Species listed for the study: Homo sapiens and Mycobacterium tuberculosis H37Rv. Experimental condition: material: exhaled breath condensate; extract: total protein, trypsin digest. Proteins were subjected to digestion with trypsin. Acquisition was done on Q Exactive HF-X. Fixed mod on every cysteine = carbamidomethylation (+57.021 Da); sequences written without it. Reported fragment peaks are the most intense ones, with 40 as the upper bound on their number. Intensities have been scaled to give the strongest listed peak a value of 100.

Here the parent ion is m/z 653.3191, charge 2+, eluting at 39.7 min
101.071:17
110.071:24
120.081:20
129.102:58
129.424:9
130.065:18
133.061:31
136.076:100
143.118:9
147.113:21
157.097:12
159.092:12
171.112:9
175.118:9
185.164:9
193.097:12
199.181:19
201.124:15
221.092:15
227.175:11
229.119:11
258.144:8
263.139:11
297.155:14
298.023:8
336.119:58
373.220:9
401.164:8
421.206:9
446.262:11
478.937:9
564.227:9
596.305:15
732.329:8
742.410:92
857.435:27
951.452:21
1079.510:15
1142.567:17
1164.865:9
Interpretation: YGDLDPAQLADK
Confidence: high, 99%
Mods: none; Formula: C57H88N14O21; Matched intensity: 62%; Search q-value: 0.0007; Protein: Probable glutamine synthetase GlnA3 (Glutamine synthase) (GS-I) (glnA3, O07752); Taxon: Mycobacterium tuberculosis; Neutral mass: 1304.624 Da; Order not shown by the fragments: P6-Q8, L9-D11
Explained peaks: 147.11 -> y1, 446.26 -> y4, 742.41 -> y7, 857.44 -> y8, 1142.57 -> y11, 221.09 -> b2, 336.12 -> b3, 564.23 -> b5, 129.10 -> y1-H2O, 193.10 -> a2, 201.12 -> int. DL-CO, 229.12 -> int. DL, 297.16 -> int. PAQ, 401.16 -> int. GDLD, 596.31 -> int. PAQLAD, 101.07 -> Q immonium, 136.08 -> Y immonium